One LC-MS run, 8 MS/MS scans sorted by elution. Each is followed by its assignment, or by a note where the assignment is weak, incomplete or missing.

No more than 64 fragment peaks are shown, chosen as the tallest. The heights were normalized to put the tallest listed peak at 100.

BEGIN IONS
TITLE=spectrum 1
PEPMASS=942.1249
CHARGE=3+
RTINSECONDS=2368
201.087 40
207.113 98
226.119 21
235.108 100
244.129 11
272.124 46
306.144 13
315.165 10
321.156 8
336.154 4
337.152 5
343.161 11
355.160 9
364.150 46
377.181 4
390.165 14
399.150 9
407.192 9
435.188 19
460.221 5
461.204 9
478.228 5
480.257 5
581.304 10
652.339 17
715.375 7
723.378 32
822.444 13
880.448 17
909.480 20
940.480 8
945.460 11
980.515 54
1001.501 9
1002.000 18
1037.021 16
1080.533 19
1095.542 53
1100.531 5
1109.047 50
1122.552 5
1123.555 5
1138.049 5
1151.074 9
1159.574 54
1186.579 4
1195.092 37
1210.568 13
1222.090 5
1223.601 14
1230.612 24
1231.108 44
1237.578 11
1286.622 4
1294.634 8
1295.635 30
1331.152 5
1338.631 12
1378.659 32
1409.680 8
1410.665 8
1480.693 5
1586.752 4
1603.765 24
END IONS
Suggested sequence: YAEAATGSAIERPQPADDASVAATAAYR as its M+1 isotope
Estimated probability: 0.99
Formula: C120H187N35O44; Theoretical neutral mass: 2822.3471 Da; Bonds covered: 20 of 27; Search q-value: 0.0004
Fragment matches: b2 235.108, a2 207.113, y23++ 1159.574, y10 980.515, y11 1095.542, y22++ 1109.047, b3 364.150, internal AEA 272.124, y25++ isotope 1231.108, internal AE 201.087, y24++ 1195.092, y14 1378.659, y7 723.378, y25++ 1230.612, y16 1603.765, internal PQ 226.119, y9 909.480, b4 435.188, y21++ 1080.533, y19++ isotope 1002.000, y6 652.339, y17++ 880.448, y20++ 1037.021, internal AAY 306.144, y12 1210.568, y8 822.444, internal AEAA 343.161, internal AAT 244.129, internal AATA 315.165, y5 581.304, internal PADD 399.150, y19++ 1001.501, a4 407.192, y2-NH3 321.156, y4 480.257, y25-NH3++ 1222.090, y22-NH3++ 1100.531, y24-NH3++ 1186.579, a3 336.154, y16-NH3 1586.752, y26-NH3++ 1286.622

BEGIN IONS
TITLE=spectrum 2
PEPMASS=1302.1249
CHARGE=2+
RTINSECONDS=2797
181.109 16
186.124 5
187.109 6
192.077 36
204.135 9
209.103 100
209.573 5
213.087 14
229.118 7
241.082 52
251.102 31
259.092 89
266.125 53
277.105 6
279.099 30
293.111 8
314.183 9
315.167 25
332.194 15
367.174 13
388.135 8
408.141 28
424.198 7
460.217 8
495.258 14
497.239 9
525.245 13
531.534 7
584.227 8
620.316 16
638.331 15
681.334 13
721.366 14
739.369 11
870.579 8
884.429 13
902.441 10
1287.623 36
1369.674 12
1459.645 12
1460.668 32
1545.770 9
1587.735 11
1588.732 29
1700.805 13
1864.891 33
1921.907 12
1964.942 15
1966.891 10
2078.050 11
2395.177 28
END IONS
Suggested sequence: AHGTGTLTYLQGDRYTGEWYQGK as its M+1 isotope
Estimated probability: 0.99
Formula: C116H168N32O37; Theoretical neutral mass: 2601.2248 Da; Bonds covered: 15 of 22; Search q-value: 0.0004
Fragment matches: b2 209.103, b3 266.125, y10 1287.623, y13 isotope 1588.732, y3-NH3 315.167, b7-H2O 620.316, a2 181.109, y16 1964.942, y3 332.194, b7 638.331, y4 495.258, b8-H2O 721.366, b6 525.245, b9-H2O 884.429, y5 681.334, b4 367.174, y14 1700.805, y12 1459.645, b18 1921.907, b8 739.369, y13 1587.735, b9 902.441, y3-H2O 314.183, y2 204.135, b5 424.198, y2-NH3 187.109, y2-H2O 186.124

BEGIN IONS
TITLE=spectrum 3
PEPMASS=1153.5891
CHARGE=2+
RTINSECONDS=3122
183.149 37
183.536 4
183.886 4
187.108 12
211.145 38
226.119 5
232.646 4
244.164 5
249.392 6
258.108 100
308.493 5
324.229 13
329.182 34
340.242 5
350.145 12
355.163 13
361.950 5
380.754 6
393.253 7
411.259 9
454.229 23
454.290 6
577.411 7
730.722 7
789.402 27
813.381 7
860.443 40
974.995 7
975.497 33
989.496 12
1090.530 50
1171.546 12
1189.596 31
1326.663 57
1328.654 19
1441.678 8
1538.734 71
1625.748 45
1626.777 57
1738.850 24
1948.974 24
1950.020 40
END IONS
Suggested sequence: AADVPIISPDHVTEAGAQVMQR as its M+1 isotope
Estimated probability: 0.99
Formula: C98H161N29O33S; Theoretical neutral mass: 2304.1532 Da; Bonds covered: 12 of 21; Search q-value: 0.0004
Fragment matches: b3 258.108, y14 1538.734, y12 1326.663, y10 1090.530, y15 1625.748, y8 860.443, internal PI 211.145, internal PI-CO 183.149, y18++ isotope 975.497, y11 1189.596, y7 789.402, y16 1738.850, y18 1948.974, b5 454.229, internal PII 324.229, internal PDH 350.145, internal PIIS 411.259, y13 1441.678, y15++ 813.381, y18++ 974.995

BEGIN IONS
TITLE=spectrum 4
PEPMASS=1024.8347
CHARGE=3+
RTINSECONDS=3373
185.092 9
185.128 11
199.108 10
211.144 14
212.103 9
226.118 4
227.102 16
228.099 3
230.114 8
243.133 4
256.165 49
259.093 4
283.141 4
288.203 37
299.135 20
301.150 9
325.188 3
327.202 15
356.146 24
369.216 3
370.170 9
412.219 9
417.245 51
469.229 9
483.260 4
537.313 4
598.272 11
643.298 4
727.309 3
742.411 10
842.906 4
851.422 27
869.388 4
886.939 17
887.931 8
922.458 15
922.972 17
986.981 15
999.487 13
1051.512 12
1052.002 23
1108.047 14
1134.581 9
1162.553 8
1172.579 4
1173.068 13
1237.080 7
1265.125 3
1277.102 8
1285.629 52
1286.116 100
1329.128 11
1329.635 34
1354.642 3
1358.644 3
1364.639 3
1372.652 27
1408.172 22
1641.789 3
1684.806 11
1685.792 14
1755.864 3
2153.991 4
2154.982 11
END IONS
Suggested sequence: AAIASSPEELEEAAPQTGRYPC(cam)PLDEIR as its M+2 isotope
Estimated probability: 0.99
Formula: C131H208N36O47S; Theoretical neutral mass: 3069.4713 Da; Bonds covered: 17 of 27; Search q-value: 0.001
Fragment matches: y22++ 1285.629, y3 417.245, b3 256.165, y2 288.203, y23++ isotope 1329.635, y14++ 851.422, y24++ 1372.652, internal PEE 356.146, y25++ 1408.172, y15++ 886.939, internal PE 227.102, y16++ 922.458, y17++ 986.981, b4 327.202, y19++ 1108.047, internal PL 211.144, y8 999.487, y18++ 1051.512, internal AI 185.128, internal PEELE 598.272, y14-NH3 1684.806, y23++ 1329.128, internal PE-CO 199.108, y6 742.411, internal PEEL 469.229, internal SP 185.092, internal QT-H2O 212.103, y22-NH3++ 1277.102, y9 1162.553, internal QT 230.114, y21++ 1237.080, internal PQ 226.118, y14-NH3++ 842.906, y20++ 1172.579, internal EE 259.093, internal EL 243.133, b6-H2O 483.260, internal PEELEE 727.309, y11-NH3 1358.644, y15-NH3 1755.864

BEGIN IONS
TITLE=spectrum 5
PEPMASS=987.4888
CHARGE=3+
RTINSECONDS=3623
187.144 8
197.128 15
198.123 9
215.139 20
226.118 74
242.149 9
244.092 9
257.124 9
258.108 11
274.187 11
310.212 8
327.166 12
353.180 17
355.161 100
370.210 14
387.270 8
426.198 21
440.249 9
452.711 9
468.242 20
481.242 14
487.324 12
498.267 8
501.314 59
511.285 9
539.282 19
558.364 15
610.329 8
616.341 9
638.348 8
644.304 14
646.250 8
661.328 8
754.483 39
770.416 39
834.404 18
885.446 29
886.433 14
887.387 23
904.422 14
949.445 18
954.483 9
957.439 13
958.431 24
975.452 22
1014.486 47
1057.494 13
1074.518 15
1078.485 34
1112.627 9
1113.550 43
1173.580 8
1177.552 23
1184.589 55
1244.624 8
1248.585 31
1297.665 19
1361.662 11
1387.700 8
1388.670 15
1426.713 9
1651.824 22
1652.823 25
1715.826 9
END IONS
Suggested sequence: QIQQYNEAVVAPQEIAVEDAM(ox)DNIVR as its M+1 isotope
Estimated probability: 0.99
Formula: C126H203N35O45S; Theoretical neutral mass: 2958.4393 Da; Bonds covered: 19 of 25; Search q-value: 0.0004
Fragment matches: internal PQE 355.161, y4 501.314, y11-CH4SO 1184.589, y9-CH4SO 1014.486, y10-CH4SO 1113.550, y7-CH4SO 770.416, y9 1078.485, y11 1248.585, y8-CH4SO 885.446, y15-CH4SO isotope 1652.823, b8-NH3 958.431, b7-NH3 887.387, y10 1177.552, y15-CH4SO 1651.824, b8 975.452, internal APQE 426.198, internal PQEI 468.242, internal PQEIA 539.282, y12-CH4SO 1297.665, y7 834.404, y8 949.445, b3-NH3 353.180, b9 1074.518, b5-NH3 644.304, b7 904.422, b3 370.210, b4-NH3 481.242, b9-NH3 1057.494, b8-H2O 957.439, y2 274.187, y12 1361.662, b2 242.149, y13-CH4SO 1426.713, y15 1715.826, y5 616.341, internal PQEIAV 638.348, b5 661.328, y3 387.270, b4 498.267, b10 1173.580, b11 1244.624

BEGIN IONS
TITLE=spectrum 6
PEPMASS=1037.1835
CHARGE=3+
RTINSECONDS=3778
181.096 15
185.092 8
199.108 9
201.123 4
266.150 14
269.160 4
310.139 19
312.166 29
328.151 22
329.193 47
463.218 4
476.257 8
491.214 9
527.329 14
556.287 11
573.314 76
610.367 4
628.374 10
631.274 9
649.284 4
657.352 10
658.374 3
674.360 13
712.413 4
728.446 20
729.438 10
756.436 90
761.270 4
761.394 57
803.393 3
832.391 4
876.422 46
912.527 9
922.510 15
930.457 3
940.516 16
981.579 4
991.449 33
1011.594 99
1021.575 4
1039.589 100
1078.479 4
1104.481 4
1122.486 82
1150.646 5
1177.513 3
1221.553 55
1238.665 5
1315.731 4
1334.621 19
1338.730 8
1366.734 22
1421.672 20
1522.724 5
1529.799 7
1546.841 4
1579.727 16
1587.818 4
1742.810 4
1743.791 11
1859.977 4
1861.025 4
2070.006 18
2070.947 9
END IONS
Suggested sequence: SRGLLTQPSVPTEYGTSLVMDDSTPFPGR as its M+1 isotope
Estimated probability: 0.99
Formula: C135H214N36O46S; Theoretical neutral mass: 3107.5234 Da; Bonds covered: 18 of 28; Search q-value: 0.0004
Fragment matches: b10 1039.589, a10 1011.594, b7 756.436, y10 1122.486, y5 573.314, y7 761.394, y11 1221.553, y3 329.193, y8 876.422, y9 991.449, y3-NH3 312.166, b13 1366.734, internal PTE 328.151, y13 1421.672, internal PTE-H2O 310.139, b9 940.516, y15 1579.727, internal PT-H2O 181.096, b9-H2O 922.510, b5 527.329, y6 674.360, y5-NH3 556.287, b6 628.374, internal PT 199.108, internal PTEY 491.214, a9 912.527, internal PS 185.092, y4 476.257, a13 1338.730, b14 1529.799, y14 1522.724, y16 1742.810, y10-H2O 1104.481, b10-H2O 1021.575, b6-H2O 610.367, internal SL 201.123, internal PTEYGT 649.284

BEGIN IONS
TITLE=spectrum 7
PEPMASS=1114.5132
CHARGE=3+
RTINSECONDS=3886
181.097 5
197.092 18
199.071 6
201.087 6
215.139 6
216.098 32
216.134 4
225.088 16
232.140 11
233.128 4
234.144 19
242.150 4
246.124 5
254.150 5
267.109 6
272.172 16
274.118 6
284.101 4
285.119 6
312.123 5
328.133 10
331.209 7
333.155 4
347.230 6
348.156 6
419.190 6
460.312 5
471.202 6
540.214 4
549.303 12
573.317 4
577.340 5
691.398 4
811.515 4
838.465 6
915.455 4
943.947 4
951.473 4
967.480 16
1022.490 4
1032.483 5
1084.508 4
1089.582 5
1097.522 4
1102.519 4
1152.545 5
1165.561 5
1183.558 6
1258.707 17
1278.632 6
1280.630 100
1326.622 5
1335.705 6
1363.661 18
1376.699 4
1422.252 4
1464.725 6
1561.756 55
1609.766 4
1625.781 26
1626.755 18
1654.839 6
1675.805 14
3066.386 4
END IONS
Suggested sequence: EDGDVQQVQKNTSWN(deam)PTMPSEEFNFVVGR as its M+2 isotope
Estimated probability: 0.30
Next best: EDGDVQQVQKN(deam)TSWNPTMPSEEFNFVVGR as its M+2 isotope (prob. 0.30); EDGDVQQ(deam)VQKNTSWNPTMPSEEFNFVVGR as its M+2 isotope (prob. 0.10); EDGDVQ(deam)QVQKNTSWNPTMPSEEFNFVVGR as its M+2 isotope (prob. 0.10)
Fragment matches for the first candidate: y11 1280.630, y2 232.140, y3 331.209, y7 838.465, y10 1183.558, y27+++ 1032.483, y5 577.340, y10-H2O 1165.561, y6 691.398, y14 1609.766

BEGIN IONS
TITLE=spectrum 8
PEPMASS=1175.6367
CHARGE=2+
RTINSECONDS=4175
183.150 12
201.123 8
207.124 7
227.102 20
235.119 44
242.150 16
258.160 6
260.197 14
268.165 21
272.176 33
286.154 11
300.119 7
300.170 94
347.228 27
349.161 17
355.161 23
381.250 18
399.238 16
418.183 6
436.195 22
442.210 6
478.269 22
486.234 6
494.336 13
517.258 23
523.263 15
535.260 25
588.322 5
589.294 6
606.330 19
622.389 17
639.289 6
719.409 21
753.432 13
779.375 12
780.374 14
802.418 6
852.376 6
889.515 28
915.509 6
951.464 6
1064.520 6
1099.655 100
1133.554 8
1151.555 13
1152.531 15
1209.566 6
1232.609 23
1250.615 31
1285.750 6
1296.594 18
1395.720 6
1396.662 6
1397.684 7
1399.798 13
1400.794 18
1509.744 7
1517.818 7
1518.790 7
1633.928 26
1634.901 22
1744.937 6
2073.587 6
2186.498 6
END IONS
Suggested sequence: IWVTSEPHNSVPIGLLQMSIK as its M+1 isotope
Estimated probability: 0.99
Formula: C107H173N27O30S; Theoretical neutral mass: 2348.2562 Da; Bonds covered: 13 of 20; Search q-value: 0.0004
Fragment matches: y10 1099.655, b2 300.170, internal PH 235.119, a2 272.176, b11 1250.615, y8 889.515, y3 347.228, y15 1633.928, internal PHNSV 535.260, b11-H2O 1232.609, internal PHNS 436.195, y4 478.269, internal PIG 268.165, y6 719.409, internal EP 227.102, y5 606.330, y13 isotope 1400.794, internal PIGL 381.250, internal PIGLLQ 622.389, internal PHN 349.161, internal LQ 242.150, b3 399.238, y2 260.197, b10 1151.555, internal PIGLL 494.336, y13 1399.798, internal WV 286.154, internal VT 201.123, b10-H2O 1133.554, internal PH-CO 207.124, y12 1285.750, b9 1064.520, internal WV-CO 258.160, y5-NH3 589.294, y16-H2O 1744.937, y5-H2O 588.322

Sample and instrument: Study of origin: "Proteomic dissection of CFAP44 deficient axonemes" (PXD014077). The material is from Leishmania mexicana MHOM/GT/2001/U1103. Promastigotes extracted with 1% octylglucoside, then 1M NaCl; flagellar skeletons purified by sucrose gradient centrifugation; FASP tryptic digestion; LC-MS/MS on Q Exactive; label-free quantitation (SINQ). Sample conditions: strain: MHOM/GT/2001/U1103 Cas9 T7; material: flagellar skeletons (axonemes) of promastigotes; genotype: parental (Cas9 T7); extract: detergent- and salt-insoluble flagellar skeleton fraction. The protein sample was treated with trypsin for digestion. MS2 spectra: HCD, acquired on Q Exactive.